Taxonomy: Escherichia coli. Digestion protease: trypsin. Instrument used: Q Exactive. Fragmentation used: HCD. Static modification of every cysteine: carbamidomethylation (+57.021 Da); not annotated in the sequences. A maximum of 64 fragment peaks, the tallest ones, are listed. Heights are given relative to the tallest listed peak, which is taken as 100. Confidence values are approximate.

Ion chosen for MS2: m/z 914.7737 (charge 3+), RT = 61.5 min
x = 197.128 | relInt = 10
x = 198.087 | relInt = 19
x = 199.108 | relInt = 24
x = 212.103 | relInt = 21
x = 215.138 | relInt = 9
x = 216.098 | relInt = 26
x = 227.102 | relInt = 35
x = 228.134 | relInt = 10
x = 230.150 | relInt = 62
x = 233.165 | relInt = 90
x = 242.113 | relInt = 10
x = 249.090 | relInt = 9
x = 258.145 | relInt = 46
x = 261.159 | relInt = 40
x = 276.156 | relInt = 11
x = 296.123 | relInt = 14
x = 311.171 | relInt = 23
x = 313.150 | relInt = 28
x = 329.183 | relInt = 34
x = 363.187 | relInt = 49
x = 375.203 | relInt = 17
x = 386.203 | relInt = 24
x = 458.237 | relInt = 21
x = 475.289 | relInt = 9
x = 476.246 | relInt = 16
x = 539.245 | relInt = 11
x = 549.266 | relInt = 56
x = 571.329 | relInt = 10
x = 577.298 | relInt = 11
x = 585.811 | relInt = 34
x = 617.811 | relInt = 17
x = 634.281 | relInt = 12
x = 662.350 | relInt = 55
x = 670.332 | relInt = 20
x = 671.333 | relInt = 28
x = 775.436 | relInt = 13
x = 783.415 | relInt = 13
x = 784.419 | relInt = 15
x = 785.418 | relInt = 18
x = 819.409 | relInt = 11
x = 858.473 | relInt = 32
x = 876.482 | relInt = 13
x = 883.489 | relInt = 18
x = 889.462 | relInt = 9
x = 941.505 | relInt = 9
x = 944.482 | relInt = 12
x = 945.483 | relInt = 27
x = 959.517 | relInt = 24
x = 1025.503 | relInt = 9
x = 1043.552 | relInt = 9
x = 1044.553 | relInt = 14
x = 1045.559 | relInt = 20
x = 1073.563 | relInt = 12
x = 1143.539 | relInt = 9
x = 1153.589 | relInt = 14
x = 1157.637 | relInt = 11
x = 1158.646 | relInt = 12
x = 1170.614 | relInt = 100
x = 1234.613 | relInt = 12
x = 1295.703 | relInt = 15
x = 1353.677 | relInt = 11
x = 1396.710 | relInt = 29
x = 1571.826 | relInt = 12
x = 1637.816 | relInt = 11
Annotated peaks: none
Best match: unassigned
Measured neutral mass: 2741.299 Da